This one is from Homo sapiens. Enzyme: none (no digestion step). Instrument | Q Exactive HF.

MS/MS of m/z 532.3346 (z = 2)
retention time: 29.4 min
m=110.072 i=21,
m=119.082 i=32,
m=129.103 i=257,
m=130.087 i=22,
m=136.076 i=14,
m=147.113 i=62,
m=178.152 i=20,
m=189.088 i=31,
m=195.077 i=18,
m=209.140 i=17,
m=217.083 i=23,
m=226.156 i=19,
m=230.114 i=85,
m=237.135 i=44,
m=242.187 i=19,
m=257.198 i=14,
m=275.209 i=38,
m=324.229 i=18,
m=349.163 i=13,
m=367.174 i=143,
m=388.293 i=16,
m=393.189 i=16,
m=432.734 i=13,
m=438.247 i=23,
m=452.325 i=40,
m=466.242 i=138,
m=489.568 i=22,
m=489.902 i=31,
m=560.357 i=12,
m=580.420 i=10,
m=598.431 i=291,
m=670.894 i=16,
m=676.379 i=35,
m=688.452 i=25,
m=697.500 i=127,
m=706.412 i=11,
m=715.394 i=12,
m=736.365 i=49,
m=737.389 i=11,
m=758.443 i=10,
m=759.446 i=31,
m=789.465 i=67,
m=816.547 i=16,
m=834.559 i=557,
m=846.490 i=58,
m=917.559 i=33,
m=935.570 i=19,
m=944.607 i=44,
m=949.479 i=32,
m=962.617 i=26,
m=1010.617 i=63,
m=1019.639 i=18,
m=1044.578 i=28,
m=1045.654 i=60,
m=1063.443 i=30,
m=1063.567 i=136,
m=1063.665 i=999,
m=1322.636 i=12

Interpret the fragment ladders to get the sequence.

The precursor m/z of 532.3346 at charge 2+ translates to a neutral mass of 1062.655 Da.

We read the y series from the C-terminus, starting from water plus a proton (19.018):
y1 147.113: +128.095 = K
y2 275.209: +128.096 = K
y3 388.293: +113.084 = L/I
y5 598.431: +210.138 = possibly L/I + P (order not shown)
y6 697.500: +99.069 = V
y7 834.559: +137.059 = H
y8 962.617: +128.058 = Q
Subtract the last y ion from the whole peptide (MH+): 101.04 = T

We read the b series from the N-terminus, starting from a proton (1.007):
b2 230.114: +229.107 = possibly Q + T (order not shown)
b3 367.174: +137.060 = H
b4 466.242: +99.068 = V
b6 676.379: +210.137 = possibly L/I + P (order not shown)
b7 789.465: +113.086 = L/I
b8 917.559: +128.094 = K
What is left from the last b ion to MH+ less water: 128.09 = K

Putting the steps together: TQHV[210.137]LKK. This is not a full sequence. L = Leu or Ile.

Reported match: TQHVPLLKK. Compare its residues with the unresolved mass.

210.137: PL, 210.137 by calculation
Peptide mass: 1062.655 Da (calculated).

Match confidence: confident, 99%
Peak identities:
110.072,imm(H)
129.103,y1-H2O
130.087,y1-NH3
147.113,y1
209.140,internal HV-CO
230.114,b2
237.135,internal HV
242.187,internal LK
257.198,y2-H2O
275.209,y2
324.229,internal PLL
349.163,b3-H2O
367.174,b3
388.293,y3
438.247,a4
452.325,internal PLLK
466.242,b4
598.431,y5
676.379,b6
697.500,y6
789.465,b7
834.559,y7
917.559,b8
962.617,y8
1063.665,precursor